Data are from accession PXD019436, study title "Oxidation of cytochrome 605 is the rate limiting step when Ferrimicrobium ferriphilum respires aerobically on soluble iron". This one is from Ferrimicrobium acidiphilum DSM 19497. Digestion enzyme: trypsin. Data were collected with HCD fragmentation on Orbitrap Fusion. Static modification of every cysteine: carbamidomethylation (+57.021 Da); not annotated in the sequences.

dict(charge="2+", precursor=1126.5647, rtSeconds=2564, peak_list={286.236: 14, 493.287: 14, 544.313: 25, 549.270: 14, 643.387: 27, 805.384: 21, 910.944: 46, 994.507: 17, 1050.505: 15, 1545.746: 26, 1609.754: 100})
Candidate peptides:
#1 VSPFLVPLM(ox)MANSNAASISMR	35%
#2 VSPFLVPLMM(ox)ANSNAASISMR	25%
Neutral mass: 2251.115 Da
Peak annotations for the first candidate: 544.313 b5; 643.387 b6; 805.384 y15^2+; 1050.505 y10; 1609.754 y15